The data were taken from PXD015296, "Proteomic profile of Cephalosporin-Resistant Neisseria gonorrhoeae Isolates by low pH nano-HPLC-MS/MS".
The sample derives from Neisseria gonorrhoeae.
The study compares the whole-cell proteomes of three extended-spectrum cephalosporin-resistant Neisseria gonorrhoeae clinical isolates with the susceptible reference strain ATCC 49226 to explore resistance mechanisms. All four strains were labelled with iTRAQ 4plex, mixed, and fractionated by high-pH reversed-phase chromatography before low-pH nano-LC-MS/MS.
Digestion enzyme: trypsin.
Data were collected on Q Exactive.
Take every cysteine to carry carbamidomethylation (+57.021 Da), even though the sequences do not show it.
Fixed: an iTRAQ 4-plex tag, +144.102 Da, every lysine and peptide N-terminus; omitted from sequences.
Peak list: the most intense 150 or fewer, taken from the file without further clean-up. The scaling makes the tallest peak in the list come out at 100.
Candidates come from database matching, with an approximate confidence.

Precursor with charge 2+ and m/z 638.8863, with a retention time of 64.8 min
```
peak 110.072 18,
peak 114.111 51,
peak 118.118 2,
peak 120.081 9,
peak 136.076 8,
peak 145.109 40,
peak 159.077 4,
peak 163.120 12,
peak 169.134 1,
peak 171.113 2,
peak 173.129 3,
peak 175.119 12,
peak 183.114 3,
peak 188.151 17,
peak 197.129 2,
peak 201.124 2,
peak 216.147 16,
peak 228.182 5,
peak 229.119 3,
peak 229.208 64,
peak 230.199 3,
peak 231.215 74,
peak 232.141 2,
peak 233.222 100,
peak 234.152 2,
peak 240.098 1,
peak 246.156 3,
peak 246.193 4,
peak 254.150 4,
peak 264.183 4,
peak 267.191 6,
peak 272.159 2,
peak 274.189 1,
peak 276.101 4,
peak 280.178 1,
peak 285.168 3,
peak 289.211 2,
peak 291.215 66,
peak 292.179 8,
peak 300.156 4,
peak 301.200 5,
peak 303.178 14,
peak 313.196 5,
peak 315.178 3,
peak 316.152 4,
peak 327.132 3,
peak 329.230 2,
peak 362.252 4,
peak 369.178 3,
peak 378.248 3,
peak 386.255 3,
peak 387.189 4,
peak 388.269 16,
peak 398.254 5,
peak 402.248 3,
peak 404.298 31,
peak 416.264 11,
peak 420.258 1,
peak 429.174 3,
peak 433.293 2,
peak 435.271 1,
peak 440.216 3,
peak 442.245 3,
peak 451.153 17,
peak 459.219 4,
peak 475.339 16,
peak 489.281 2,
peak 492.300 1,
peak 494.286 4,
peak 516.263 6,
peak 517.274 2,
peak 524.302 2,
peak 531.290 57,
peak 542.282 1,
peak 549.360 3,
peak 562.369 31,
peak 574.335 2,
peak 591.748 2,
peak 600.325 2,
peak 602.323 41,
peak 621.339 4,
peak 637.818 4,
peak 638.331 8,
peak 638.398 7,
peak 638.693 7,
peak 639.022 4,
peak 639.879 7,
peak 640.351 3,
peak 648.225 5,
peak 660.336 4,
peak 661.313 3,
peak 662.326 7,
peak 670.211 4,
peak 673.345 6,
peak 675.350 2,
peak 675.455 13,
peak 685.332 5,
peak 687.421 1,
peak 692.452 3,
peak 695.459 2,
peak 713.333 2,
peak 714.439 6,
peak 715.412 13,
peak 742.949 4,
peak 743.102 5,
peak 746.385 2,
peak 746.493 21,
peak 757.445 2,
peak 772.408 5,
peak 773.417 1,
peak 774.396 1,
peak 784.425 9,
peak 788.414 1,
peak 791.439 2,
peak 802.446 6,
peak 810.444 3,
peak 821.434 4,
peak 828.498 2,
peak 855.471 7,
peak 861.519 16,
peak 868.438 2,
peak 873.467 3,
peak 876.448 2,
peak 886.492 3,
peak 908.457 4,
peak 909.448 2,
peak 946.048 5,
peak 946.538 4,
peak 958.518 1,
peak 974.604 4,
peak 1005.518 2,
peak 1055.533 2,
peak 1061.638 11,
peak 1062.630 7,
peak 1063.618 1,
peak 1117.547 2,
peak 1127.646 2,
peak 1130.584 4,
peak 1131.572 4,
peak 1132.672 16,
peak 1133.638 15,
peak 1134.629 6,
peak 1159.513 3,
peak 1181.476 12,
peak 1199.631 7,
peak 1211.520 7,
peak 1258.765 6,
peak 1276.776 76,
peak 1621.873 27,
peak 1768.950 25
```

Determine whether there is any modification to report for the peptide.
No modification to report.

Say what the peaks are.
- y1 +K, 291.215
- y2 +L, 404.298
- y3 +A, 475.339
- y4 +S, 562.369
- y5 +L, 675.455
- y6 +A, 746.493
- y7 +D, 861.519
- y8 +L, 974.604
- y9 +S, 1061.638
- b1 +A, 216.147
- b2 +S, 303.178
- b3 +L, 416.264
- b4 +D, 531.290
- b5 +A, 602.323
- b6 +L, 715.412
- b7 +S, 802.446
- b8 +A, 873.467
- y1-NH3, 274.189
- y5-H2O++, 329.230
- b2-H2O, 285.168
- b3-H2O, 398.254
- b7-H2O, 784.425
- b8-H2O, 855.471
- a1, 188.151
- a3, 388.269
- a5, 574.335
- a6, 687.421
- precursor, 1276.776
- internal ALS-H2O, 254.150
- internal ALS, 272.159
- internal LDA, 300.156
- internal SLD, 316.152
- internal SLDA, 387.189
- cleaved tag, 145.109
- tag reporter, 114.111

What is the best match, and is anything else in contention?
ASLDALSALK
Confidence: confident

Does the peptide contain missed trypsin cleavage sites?
There are none.

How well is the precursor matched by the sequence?
Error in ppm: -4.8 (calculated m/z 638.8894).